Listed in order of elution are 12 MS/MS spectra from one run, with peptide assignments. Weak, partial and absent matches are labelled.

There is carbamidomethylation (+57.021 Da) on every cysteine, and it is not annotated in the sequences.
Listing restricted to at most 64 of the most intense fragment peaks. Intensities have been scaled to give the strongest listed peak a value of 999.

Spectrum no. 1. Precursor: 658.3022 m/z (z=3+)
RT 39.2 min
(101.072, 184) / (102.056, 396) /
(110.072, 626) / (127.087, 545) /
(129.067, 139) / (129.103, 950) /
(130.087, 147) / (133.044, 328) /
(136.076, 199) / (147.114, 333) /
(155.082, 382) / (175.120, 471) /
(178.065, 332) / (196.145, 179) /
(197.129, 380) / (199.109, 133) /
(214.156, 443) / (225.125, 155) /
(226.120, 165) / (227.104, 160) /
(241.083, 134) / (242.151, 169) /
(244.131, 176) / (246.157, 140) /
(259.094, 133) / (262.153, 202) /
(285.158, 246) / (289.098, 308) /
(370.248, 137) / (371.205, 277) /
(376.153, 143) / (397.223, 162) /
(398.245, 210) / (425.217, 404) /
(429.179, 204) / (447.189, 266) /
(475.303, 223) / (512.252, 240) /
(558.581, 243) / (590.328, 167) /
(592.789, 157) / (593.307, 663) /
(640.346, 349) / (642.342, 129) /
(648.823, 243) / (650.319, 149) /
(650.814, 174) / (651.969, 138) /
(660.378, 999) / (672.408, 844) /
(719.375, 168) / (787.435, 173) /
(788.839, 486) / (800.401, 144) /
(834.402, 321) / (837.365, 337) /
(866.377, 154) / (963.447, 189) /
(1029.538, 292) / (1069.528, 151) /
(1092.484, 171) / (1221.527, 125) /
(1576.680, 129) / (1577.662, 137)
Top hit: QLGPPEEEEEDEDTKAR picked at isotope +1
Match confidence: 99%
Species: Candida albicans | Precursor neutral mass: 1971.885 Da (M+1 peak)
Identified fragments:
* 101.072 = a1
* 102.056 = immonium E
* 175.120 = y1
* 214.156 = a2
* 225.125 = b2-NH3
* 242.151 = b2
* 246.157 = y2
* 475.303 = y4
* 558.581 = y14+++
* 590.328 = y5
* 651.969 = p-H2O+++
* 719.375 = y6
* 788.839 = y13++
* 834.402 = y7
* 837.365 = y14++
* 963.447 = y8
* 1092.484 = y9
* 1221.527 = y10
* 1576.680 = y13

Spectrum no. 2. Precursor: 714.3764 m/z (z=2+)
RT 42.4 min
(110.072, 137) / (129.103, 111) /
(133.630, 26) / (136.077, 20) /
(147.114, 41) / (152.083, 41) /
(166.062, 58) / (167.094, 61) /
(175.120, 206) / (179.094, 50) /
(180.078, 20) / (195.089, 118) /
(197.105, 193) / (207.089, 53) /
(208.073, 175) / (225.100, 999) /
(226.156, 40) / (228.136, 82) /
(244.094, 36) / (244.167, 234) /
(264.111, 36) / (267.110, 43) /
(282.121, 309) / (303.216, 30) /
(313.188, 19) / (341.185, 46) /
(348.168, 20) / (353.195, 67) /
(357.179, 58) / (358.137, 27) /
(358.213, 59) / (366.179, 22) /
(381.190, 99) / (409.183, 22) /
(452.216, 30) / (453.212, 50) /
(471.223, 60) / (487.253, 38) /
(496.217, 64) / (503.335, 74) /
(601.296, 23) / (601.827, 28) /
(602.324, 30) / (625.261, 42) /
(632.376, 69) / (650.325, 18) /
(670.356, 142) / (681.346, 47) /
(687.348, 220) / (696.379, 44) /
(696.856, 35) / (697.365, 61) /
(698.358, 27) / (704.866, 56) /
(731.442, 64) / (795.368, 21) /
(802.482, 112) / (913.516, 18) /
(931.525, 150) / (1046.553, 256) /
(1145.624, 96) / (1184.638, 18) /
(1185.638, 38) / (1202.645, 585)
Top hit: SHGVDEAVESLKR picked at isotope +1
Match confidence: 99%
Species: Candida albicans | Precursor neutral mass: 1426.738 Da (M+1 peak)
Identified fragments:
* 110.072 = immonium H
* 167.094 = HG-CO internal
* 175.120 = y1
* 195.089 = HG internal
* 197.105 = a2
* 207.089 = b2-H2O
* 225.100 = b2
* 264.111 = b3-H2O
* 282.121 = b3
* 303.216 = y2
* 353.195 = a4
* 381.190 = b4
* 409.183 = HGVD internal
* 496.217 = b5
* 503.335 = y4
* 601.827 = y11++
* 602.324 = y11++ iso1
* 625.261 = b6
* 632.376 = y5
* 670.356 = y12++
* 704.866 = p-H2O++
* 731.442 = y6
* 795.368 = b8
* 802.482 = y7
* 913.516 = y8-H2O
* 931.525 = y8
* 1046.553 = y9
* 1145.624 = y10
* 1184.638 = y11-H2O
* 1185.638 = y11-H2O iso1
* 1202.645 = y11

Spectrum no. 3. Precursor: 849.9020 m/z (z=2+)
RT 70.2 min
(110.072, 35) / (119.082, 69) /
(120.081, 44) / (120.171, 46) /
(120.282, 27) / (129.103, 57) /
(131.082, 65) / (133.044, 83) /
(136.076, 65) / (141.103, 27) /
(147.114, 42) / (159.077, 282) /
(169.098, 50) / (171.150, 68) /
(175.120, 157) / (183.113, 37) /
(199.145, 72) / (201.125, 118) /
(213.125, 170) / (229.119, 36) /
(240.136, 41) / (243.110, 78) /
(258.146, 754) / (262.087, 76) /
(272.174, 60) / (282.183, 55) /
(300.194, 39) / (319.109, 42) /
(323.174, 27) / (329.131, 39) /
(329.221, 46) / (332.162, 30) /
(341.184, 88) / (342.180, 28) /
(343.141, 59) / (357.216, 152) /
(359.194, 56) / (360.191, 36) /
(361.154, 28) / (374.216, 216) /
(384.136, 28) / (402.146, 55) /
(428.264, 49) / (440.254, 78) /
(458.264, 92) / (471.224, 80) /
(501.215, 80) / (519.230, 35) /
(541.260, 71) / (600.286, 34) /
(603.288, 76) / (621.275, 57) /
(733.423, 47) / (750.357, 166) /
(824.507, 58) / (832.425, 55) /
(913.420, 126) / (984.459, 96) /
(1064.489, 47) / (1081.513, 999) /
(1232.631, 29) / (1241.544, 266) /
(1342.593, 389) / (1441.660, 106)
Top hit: SAVVTCPAYFNDAQR
Match confidence: 99%
Species: Candida albicans | Precursor neutral mass: 1697.789 Da
Identified fragments:
* 120.081 = immonium F
* 131.082 = a2
* 133.044 = immonium C(cam)
* 136.076 = immonium Y
* 141.103 = PA-CO internal
* 159.077 = b2
* 169.098 = PA internal
* 171.150 = VV-CO internal
* 175.120 = y1
* 183.113 = VT-H2O internal
* 199.145 = VV internal
* 201.125 = VT internal
* 240.136 = b3-H2O
* 258.146 = b3
* 262.087 = TC internal
* 282.183 = VVT-H2O internal
* 300.194 = VVT internal
* 329.131 = CPA internal
* 329.221 = a4
* 332.162 = PAY internal
* 357.216 = b4
* 361.154 = VTC internal
* 374.216 = y3
* 440.254 = b5-H2O
* 458.264 = b5
* 541.260 = y9++
* 600.286 = b6-H2O
* 603.288 = y5
* 621.275 = y10++
* 750.357 = y6
* 913.420 = y7
* 984.459 = y8
* 1064.489 = y9-NH3
* 1081.513 = y9
* 1241.544 = y10
* 1342.593 = y11
* 1441.660 = y12

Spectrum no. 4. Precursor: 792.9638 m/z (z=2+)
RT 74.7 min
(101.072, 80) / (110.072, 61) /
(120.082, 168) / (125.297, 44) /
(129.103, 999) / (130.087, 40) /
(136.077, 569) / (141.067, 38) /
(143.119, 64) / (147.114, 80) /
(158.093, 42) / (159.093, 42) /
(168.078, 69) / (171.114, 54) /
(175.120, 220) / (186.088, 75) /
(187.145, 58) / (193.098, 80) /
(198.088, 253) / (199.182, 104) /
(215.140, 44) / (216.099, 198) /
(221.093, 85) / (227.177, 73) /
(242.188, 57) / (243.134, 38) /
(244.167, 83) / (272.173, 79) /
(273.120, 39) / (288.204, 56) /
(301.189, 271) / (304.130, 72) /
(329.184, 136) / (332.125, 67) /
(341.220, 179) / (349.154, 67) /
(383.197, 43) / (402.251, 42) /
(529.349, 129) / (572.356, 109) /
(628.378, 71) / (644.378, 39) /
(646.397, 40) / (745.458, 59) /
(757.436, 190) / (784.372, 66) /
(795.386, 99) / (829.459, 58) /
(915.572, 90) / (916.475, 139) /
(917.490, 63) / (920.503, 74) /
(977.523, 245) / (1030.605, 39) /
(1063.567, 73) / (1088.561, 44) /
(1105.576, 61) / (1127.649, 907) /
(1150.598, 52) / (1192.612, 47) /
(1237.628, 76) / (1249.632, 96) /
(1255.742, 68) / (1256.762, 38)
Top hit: ASGLKPDAVVLVATSR picked at isotope +1
Match confidence: 99%
Species: Candida albicans | Precursor neutral mass: 1583.913 Da (M+1 peak)
Identified fragments:
* 141.067 = b2-H2O
* 158.093 = y1-NH3
* 175.120 = y1
* 198.088 = b3-H2O
* 216.099 = b3
* 301.189 = a4
* 329.184 = b4
* 383.197 = PDAV internal
* 628.378 = y12++
* 646.397 = y6
* 745.458 = y7
* 915.572 = y9
* 1030.605 = y10
* 1127.649 = y11
* 1255.742 = y12

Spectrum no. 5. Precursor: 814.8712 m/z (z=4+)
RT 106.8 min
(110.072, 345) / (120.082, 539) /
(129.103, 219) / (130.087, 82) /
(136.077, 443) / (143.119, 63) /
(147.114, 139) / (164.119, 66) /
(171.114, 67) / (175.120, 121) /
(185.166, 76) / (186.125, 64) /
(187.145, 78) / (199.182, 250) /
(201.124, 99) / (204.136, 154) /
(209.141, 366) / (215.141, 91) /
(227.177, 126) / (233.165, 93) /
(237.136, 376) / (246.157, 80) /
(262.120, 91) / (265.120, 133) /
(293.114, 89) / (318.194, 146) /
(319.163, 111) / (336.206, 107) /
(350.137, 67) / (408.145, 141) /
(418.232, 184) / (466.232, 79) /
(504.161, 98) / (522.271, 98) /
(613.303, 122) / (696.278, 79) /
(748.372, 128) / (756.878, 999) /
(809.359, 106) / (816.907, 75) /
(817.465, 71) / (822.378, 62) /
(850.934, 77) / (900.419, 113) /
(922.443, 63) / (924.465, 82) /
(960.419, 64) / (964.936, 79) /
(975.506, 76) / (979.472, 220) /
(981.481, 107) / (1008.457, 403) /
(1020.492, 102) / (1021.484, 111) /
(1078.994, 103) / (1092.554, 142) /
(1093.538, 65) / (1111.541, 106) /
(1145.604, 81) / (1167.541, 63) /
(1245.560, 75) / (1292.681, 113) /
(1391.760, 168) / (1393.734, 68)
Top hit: GEGHWEILGIM[Oxidation]PCMDPPRDDTAATVNEAR picked at isotope +2
Match confidence: 90%
Species: Candida albicans | Precursor neutral mass: 3255.456 Da (M+2 peak)
Identified fragments:
* 110.072 = immonium H
* 175.120 = y1
* 246.157 = y2
* 504.161 = PCMD internal
* 696.278 = b6
* 748.372 = y14-NH3++
* 756.878 = y14++
* 809.359 = b7
* 922.443 = b8
* 979.472 = b9
* 1008.457 = y18++
* 1092.554 = b10

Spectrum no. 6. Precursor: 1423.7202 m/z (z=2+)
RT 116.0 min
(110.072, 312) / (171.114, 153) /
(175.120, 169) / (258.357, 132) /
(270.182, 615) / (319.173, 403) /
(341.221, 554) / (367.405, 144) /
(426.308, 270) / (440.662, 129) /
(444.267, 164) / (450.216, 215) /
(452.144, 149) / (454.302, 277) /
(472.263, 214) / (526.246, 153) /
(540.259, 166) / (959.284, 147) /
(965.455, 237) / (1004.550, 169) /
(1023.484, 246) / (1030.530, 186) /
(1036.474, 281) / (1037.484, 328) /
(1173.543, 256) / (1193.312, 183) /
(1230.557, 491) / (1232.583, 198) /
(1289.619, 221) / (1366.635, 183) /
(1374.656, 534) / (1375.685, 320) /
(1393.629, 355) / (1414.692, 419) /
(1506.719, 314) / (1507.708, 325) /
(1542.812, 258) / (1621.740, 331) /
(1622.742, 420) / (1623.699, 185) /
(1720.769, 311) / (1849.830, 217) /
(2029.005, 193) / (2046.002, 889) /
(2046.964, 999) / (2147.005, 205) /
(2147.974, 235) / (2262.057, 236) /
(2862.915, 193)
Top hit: LGVIAMNTPVEVDIYGHANSTNVMGSR picked at isotope +1
Match confidence: 70%
Alternatives: LGVIAMN[Deamidated]TPVEVDIYGHANSTNVMGSR (20%)
The extra dalton could be deamidation or an isotope peak.
Species: Candida albicans | Precursor neutral mass: 2845.426 Da (M+1 peak)
Identified fragments, assuming the first:
* 110.072 = immonium H
* 171.114 = b2
* 175.120 = y1
* 270.182 = b3
* 319.173 = y3
* 341.221 = GVIA internal
* 426.308 = a5
* 450.216 = y4
* 454.302 = b5
* 965.455 = y9
* 1023.484 = y19++
* 1036.474 = y10
* 1037.484 = y10 iso1
* 1173.543 = y11
* 1230.557 = y12
* 1366.635 = y26++
* 1393.629 = y13
* 1414.692 = p-NH3++
* 1506.719 = y14
* 1621.740 = y15
* 1622.742 = y15 iso1
* 1849.830 = y17
* 2046.002 = y19
* 2147.005 = y20

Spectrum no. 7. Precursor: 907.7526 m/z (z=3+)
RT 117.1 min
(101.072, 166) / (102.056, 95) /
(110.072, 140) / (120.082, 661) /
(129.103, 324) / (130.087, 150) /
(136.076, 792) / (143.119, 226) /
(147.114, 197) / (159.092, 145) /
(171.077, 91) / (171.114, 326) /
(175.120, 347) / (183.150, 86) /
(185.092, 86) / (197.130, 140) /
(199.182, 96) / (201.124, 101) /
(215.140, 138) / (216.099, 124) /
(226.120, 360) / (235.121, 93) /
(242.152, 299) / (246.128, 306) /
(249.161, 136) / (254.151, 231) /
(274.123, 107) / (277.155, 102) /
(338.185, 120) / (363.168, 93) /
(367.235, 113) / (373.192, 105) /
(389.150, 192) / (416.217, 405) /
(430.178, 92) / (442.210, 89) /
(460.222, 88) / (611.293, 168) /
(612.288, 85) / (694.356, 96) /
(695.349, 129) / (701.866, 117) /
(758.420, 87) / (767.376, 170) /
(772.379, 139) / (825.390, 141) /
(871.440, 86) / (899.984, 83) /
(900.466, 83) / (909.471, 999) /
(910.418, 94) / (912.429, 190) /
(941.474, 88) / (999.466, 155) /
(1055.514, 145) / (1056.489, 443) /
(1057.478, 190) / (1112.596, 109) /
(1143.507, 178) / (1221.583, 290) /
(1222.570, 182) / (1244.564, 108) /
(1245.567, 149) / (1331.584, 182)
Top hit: AVAFSQYPQFSYSTSGSSMNELYR picked at isotope +1
Match confidence: 98%
Species: Candida albicans | Precursor neutral mass: 2720.236 Da (M+1 peak)
Identified fragments:
* 101.072 = immonium Q
* 102.056 = immonium E
* 120.082 = immonium F
* 136.076 = immonium Y
* 143.119 = a2
* 171.114 = b2
* 175.120 = y1
* 242.152 = b3
* 338.185 = y2
* 363.168 = FSQ internal
* 373.192 = PQF internal
* 460.222 = PQFS internal
* 694.356 = y5
* 767.376 = b7
* 825.390 = y6
* 912.429 = y7
* 999.466 = y8
* 1056.489 = y9
* 1143.507 = y10
* 1244.564 = y11
* 1245.567 = y11 iso1

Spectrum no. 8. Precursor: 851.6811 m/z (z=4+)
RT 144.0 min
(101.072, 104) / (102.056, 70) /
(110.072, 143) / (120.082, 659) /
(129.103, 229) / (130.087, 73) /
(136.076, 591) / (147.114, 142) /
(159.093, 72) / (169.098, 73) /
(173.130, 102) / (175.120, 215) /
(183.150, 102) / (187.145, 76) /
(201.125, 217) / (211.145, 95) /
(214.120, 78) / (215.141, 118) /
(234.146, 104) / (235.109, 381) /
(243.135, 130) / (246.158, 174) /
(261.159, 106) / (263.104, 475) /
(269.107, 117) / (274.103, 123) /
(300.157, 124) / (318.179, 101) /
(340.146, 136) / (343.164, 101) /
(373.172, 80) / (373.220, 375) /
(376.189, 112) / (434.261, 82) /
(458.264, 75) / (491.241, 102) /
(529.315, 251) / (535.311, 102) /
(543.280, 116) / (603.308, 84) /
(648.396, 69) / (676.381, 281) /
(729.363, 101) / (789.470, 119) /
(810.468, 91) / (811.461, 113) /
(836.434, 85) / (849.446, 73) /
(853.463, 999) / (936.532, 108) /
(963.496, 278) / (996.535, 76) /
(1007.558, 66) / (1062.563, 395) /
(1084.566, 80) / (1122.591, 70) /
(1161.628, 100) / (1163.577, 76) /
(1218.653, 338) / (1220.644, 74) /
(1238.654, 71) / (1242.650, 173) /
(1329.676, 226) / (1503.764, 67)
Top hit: MHAPAKPTDIPIATN[Deamidated]DTLTEYDAFLFGVPTR
Match confidence: 80%
Alternatives: MHAPAKPTDIPIATNDTLTEYDAFLFGVPTR picked at isotope +1 (10%)
The extra dalton could be deamidation or an isotope peak.
Species: Candida albicans | Precursor neutral mass: 3402.695 Da
Identified fragments, assuming the first:
* 102.056 = immonium E
* 110.072 = immonium H
* 120.082 = immonium F
* 136.076 = immonium Y
* 175.120 = y1
* 269.107 = b2
* 340.146 = b3
* 373.220 = y3
* 529.315 = y5
* 676.381 = y6
* 789.470 = y7
* 936.532 = y8
* 1007.558 = y9
* 1122.591 = y10

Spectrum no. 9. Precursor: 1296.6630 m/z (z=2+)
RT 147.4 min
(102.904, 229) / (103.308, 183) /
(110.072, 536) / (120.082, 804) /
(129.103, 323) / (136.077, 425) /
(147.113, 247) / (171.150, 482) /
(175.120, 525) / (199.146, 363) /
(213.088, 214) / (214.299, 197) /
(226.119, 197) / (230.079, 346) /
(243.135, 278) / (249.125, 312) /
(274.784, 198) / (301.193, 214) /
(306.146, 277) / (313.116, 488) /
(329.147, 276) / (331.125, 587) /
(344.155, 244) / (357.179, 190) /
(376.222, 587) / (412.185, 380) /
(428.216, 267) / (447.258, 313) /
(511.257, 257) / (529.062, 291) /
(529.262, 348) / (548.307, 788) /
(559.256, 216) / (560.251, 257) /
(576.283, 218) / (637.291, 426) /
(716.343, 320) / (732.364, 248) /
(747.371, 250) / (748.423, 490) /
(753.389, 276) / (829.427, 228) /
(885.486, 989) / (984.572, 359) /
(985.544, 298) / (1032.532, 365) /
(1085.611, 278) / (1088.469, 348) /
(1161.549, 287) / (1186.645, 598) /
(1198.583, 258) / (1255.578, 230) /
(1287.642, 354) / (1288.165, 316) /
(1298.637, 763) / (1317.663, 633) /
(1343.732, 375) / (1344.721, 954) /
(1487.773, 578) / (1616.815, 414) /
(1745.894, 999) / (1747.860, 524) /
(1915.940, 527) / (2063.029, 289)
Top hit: VVNDTFGIEEGLMTTVHSITATQK picked at isotope +1
Match confidence: 99%
Species: Candida albicans | Precursor neutral mass: 2591.311 Da (M+1 peak)
Identified fragments:
* 110.072 = immonium H
* 120.082 = immonium F
* 129.103 = y1-H2O
* 147.113 = y1
* 171.150 = a2
* 199.146 = b2
* 230.079 = ND internal
* 243.135 = IE internal
* 249.125 = TF internal
* 306.146 = TFG internal
* 313.116 = NDT-H2O internal
* 329.147 = VND internal
* 331.125 = NDT internal
* 376.222 = y3
* 428.216 = b4
* 447.258 = y4
* 511.257 = b5-H2O
* 529.262 = b5
* 548.307 = y5
* 748.423 = y7
* 885.486 = y8
* 1085.611 = y10
* 1161.549 = b11
* 1186.645 = y11
* 1287.642 = p-NH3++
* 1317.663 = y12
* 1487.773 = y14
* 1616.815 = y15
* 1745.894 = y16
* 2063.029 = y19

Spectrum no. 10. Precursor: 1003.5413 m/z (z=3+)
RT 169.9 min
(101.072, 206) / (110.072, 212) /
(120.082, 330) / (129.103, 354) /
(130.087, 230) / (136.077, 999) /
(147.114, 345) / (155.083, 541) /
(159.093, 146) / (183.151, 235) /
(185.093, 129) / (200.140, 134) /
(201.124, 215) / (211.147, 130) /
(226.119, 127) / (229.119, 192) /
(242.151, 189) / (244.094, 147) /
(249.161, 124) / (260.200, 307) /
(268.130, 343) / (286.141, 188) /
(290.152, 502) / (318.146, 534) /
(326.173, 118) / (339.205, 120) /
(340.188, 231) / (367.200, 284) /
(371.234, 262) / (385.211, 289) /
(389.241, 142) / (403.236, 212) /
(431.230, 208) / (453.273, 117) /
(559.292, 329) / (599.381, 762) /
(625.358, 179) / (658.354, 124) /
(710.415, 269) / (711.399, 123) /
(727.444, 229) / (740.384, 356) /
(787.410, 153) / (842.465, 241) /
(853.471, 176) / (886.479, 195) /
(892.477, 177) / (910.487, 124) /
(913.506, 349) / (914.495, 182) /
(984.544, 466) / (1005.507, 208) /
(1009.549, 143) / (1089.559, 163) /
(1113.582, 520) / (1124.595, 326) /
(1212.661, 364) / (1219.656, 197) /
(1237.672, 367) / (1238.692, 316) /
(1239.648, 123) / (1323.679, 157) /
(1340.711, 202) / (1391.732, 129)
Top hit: SPTVPDLSLVDLPGYIQVEAADQPIELK picked at isotope +1
Match confidence: 99%
Species: Candida albicans | Precursor neutral mass: 3007.602 Da (M+1 peak)
Identified fragments:
* 101.072 = immonium Q
* 129.103 = y1-H2O
* 130.087 = y1-NH3
* 136.077 = immonium Y
* 147.114 = y1
* 155.083 = PG internal
* 183.151 = LP-CO internal
* 185.093 = b2
* 201.124 = TV internal
* 211.147 = LP internal
* 226.119 = QP internal
* 229.119 = DL internal
* 242.151 = IQ internal
* 244.094 = DQ internal
* 260.200 = y2
* 268.130 = b3-H2O
* 286.141 = b3
* 318.146 = PGY internal
* 326.173 = PDL internal
* 339.205 = QPI internal
* 340.188 = PIE internal
* 367.200 = b4-H2O
* 371.234 = y3-H2O
* 385.211 = b4
* 389.241 = y3
* 431.230 = LPGY internal
* 453.273 = PIEL internal
* 559.292 = PGYIQ internal
* 599.381 = y5
* 625.358 = PDLSLV internal
* 710.415 = y6-NH3
* 727.444 = y6
* 842.465 = y7
* 892.477 = b9-H2O
* 910.487 = b9
* 913.506 = y8
* 984.544 = y9
* 1009.549 = b10
* 1113.582 = y10
* 1124.595 = b11
* 1212.661 = y11
* 1219.656 = b12-H2O
* 1237.672 = b12
* 1323.679 = y12-NH3
* 1340.711 = y12
* 1391.732 = b14

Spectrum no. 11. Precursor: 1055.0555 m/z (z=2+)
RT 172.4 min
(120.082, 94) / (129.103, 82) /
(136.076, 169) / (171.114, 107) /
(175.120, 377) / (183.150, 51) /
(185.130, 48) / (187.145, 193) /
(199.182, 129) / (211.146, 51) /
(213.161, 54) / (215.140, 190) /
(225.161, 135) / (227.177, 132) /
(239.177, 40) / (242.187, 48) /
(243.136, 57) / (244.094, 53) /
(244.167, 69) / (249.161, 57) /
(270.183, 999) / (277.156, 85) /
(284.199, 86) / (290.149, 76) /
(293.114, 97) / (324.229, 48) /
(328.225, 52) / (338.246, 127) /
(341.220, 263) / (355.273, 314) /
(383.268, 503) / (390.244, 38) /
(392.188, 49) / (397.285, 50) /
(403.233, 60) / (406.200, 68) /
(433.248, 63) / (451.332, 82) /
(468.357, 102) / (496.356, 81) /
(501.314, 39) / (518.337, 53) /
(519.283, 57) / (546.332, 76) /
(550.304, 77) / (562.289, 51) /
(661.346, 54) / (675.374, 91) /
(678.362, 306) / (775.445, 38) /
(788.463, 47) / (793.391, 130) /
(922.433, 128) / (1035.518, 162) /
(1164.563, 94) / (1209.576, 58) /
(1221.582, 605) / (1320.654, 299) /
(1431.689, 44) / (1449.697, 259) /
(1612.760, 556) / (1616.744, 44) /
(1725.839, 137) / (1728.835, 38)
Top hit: LGVLIYEVGELEDQFIDR picked at isotope +1
Match confidence: 99%
Species: Candida albicans | Precursor neutral mass: 2108.096 Da (M+1 peak)
Identified fragments:
* 120.082 = immonium F
* 136.076 = immonium Y
* 171.114 = b2
* 175.120 = y1
* 199.182 = LI-CO internal
* 213.161 = VL internal
* 215.140 = EL-CO internal
* 227.177 = LI internal
* 242.187 = a3
* 243.136 = EL internal
* 244.094 = DQ internal
* 249.161 = IY-CO internal
* 270.183 = b3
* 277.156 = IY internal
* 290.149 = y2
* 293.114 = YE internal
* 355.273 = a4
* 383.268 = b4
* 390.244 = LIY internal
* 403.233 = y3
* 406.200 = IYE internal
* 468.357 = a5
* 496.356 = b5
* 519.283 = LIYE internal
* 550.304 = y4
* 678.362 = y5
* 788.463 = b7
* 793.391 = y6
* 922.433 = y7
* 1035.518 = y8
* 1164.563 = y9
* 1221.582 = y10
* 1320.654 = y11
* 1431.689 = y12-H2O
* 1449.697 = y12
* 1612.760 = y13
* 1725.839 = y14

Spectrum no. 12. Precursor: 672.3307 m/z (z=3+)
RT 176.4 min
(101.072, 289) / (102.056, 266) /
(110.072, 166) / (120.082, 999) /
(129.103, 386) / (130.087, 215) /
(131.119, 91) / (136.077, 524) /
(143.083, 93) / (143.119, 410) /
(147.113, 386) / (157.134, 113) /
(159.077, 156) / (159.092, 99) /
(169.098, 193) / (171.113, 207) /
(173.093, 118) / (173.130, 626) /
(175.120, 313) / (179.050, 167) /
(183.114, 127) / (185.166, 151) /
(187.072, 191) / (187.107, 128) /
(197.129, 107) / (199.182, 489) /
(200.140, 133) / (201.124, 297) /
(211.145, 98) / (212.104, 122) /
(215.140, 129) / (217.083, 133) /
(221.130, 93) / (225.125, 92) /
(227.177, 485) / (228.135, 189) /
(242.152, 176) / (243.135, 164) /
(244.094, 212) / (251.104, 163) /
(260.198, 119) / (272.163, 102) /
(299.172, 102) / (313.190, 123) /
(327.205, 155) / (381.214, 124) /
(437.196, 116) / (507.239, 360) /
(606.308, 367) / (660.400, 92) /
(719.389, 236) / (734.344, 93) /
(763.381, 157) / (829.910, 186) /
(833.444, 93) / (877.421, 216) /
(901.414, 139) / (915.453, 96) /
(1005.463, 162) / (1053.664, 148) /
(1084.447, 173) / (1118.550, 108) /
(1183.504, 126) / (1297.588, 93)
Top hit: DAGLSTSDVSEVILVGGMSR, carrying a sodium ion in place of a proton (+21.982 Da) at an undetermined site
Match confidence: 40%
Precursor neutral mass: 2013.970 Da
Identified fragments:
* 102.056 = immonium E
* 159.077 = a2
* 175.120 = y1
* 187.072 = b2
* 244.094 = b3
* 507.239 = y5
* 606.308 = y6
* 719.389 = y7
* 829.910 = y16++
* 1084.447 = b11
* 1183.504 = b12

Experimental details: The origin of the sample is Candida albicans. Conditions of this sample: material: isolated mitochondria; extract: FASP trypsin digest. The digest was prepared with trypsin. Spectra were acquired by HCD fragmentation; the instrument was LTQ Orbitrap Elite.